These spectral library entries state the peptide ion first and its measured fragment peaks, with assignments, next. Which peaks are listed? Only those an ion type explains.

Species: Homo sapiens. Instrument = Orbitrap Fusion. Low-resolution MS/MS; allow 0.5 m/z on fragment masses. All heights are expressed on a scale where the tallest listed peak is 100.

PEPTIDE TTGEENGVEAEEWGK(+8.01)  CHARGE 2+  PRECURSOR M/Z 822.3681
mz[137.04] = 50.5 y(1)-H2O
mz[155.07] = 54.4 y(1)
mz[159.08] = 38.7 immonium W
mz[175.09] = 57.3 a(2)
mz[185.08] = 32.4 b(2)-H2O
mz[203.07] = 45.7 b(2)
mz[212.14] = 65.0 y(2)
mz[242.10] = 40.7 b(3)-H2O
mz[260.06] = 23.9 b(3)
mz[371.12] = 17.8 b(4)-H2O
mz[389.17] = 18.9 b(4)
mz[398.23] = 89.8 y(3)
mz[399.14] = 17.4 y(3) isotope
mz[509.21] = 24.3 y(4)-H2O
mz[527.24] = 35.4 y(4)
mz[656.26] = 22.7 y(5)
mz[709.38] = 21.2 y(6)-H2O
mz[712.24] = 19.3 y(13)-H2O++
mz[727.32] = 56.3 y(6)
mz[728.27] = 24.4 y(6) isotope
mz[838.35] = 27.1 y(7)-H2O
mz[856.32] = 100.0 y(7)
mz[857.34] = 52.9 y(7) isotope
mz[955.44] = 22.2 y(8)
mz[1012.43] = 62.1 y(9)
mz[1013.42] = 36.2 y(9) isotope
mz[1109.42] = 16.9 y(10)-NH3
mz[1126.42] = 49.4 y(10)
mz[1127.39] = 27.7 y(10) isotope
mz[1255.44] = 31.3 y(11)
mz[1256.50] = 22.4 y(11) isotope
mz[1441.52] = 24.8 y(13)
mz[1442.46] = 22.9 y(13) isotope
Posterior probability: 99%